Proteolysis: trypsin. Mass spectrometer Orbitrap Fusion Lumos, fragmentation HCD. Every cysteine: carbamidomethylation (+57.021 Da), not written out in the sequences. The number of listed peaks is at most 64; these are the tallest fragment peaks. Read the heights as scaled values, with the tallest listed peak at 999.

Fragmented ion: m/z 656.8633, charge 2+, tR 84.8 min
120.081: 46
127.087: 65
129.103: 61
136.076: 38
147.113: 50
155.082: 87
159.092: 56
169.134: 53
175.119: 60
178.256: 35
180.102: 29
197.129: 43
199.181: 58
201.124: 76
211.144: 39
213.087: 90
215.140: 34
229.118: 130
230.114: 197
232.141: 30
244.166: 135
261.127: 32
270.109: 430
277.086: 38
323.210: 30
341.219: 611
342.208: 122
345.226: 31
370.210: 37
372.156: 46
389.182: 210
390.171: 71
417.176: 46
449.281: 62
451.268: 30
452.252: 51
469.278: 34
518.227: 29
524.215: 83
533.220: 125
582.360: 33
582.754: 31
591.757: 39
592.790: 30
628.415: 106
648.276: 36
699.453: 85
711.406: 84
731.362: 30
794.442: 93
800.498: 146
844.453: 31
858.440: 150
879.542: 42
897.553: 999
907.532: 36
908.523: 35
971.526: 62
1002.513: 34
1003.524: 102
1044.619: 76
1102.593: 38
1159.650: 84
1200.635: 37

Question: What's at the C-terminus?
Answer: Lysine, symbol K.

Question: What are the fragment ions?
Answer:
ion	m/z
y1	147.113
y2	244.166
y3	341.219
y4	469.278
y5	582.360
y6	711.406
y7	858.440
y8	971.526
b2	229.118
b3	342.208
b6	731.362
b7	844.453
y1-H2O	129.103
y3-H2O	323.210
y4-H2O	451.268
y4-NH3	452.252
y7-CH4SO	794.442
y8-CH4SO	907.532
a2	201.124
internal-LM(ox)E	390.171
internal-M(ox)EIQ	518.227

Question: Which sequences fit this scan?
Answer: LDLLM(ox)EIQPPK
Probability correct: 99%
Next best: none found
Probably co-isolated: GPDFPTAGLIIGR (2+, m/z 657.36): b2 155.082, y1 175.119, y2 232.141, b3 270.109, y3 345.226, b4 417.176, y6 628.415, y7 699.453, y8 800.498, y9 897.553, y10 1044.619, y11 1159.650